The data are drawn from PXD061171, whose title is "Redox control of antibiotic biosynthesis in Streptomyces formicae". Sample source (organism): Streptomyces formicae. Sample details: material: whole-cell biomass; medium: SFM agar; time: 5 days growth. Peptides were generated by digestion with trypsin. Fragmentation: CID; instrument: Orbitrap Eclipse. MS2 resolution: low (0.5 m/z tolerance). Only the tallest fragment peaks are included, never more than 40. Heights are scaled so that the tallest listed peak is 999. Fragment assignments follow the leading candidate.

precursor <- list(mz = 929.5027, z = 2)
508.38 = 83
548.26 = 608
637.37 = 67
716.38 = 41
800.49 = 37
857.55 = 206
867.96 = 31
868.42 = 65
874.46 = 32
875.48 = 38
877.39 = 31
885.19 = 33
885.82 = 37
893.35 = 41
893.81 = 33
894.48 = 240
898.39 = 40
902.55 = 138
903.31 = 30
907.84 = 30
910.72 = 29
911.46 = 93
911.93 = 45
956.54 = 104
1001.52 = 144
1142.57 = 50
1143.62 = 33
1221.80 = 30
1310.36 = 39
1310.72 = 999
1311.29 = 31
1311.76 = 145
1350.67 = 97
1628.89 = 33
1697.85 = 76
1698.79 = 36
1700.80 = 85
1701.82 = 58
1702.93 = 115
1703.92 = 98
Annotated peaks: 1310.72: y9, 548.26: b3, 857.55: y5, 1001.52: b7, 902.55: b6, 956.54: y6, 1350.67: b10, 508.38: y2, 637.37: y3, 1142.57: y7, 716.38: b5, 800.49: y4, 1143.62: y7 iso1, 874.46: a6, 1221.80: b9
Leading candidate: [TMTpro]-GADPAWVGYEGK[TMTpro]
Estimated confidence: 0.99
Formula: C73[13C]14H130N16[15N]4O24 | Protein's organism: Streptomyces formicae | Precursor neutral mass: 1856.991 Da | Residues the ladder does not order: G1-D3, P4-A5, G11-K12